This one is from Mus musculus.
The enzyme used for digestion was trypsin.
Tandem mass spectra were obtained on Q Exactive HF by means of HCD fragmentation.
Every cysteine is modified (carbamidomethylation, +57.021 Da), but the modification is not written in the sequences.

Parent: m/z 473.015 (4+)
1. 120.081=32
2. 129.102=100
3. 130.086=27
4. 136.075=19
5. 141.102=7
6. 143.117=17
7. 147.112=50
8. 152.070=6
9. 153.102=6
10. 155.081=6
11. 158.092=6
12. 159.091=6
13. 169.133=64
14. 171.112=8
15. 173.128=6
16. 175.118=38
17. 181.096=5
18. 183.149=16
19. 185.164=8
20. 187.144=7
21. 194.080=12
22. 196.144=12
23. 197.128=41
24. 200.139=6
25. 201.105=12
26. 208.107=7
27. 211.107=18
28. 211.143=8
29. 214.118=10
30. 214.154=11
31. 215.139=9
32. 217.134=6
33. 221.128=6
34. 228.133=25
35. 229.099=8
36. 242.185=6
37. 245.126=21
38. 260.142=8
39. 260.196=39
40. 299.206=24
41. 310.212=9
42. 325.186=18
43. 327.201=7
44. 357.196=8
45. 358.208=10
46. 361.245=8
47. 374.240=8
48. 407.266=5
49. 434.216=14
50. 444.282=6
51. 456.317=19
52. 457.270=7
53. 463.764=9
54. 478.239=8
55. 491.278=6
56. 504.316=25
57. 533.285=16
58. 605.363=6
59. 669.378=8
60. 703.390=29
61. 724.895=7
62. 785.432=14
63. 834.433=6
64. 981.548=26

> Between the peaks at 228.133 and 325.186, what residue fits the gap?
That is a gap of 97.053, so it matches proline (P) (residue mass 97.053).

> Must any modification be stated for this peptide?
No, there is none to report.

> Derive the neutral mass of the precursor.
The m/z less the proton mass (1.00728), all multiplied by 4, is 1888.031 Da.

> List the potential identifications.
VQPVQPMKPVSGHPFLK - confident, 99%

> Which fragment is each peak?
[(120.081, "immonium F"), (129.102, "y1-H2O"), (130.086, "y1-NH3"), (147.112, "y1"), (200.139, "a2"), (211.107, "b2-NH3"), (228.133, "b2"), (242.185, "y2-H2O"), (260.196, "y2"), (325.186, "b3"), (357.196, "int. PMK"), (358.208, "int. PFL"), (407.266, "y3"), (478.239, "int. PVSGH"), (491.278, "y9++"), (504.316, "y4"), (669.378, "y12++"), (785.432, "y7"), (981.548, "y9")]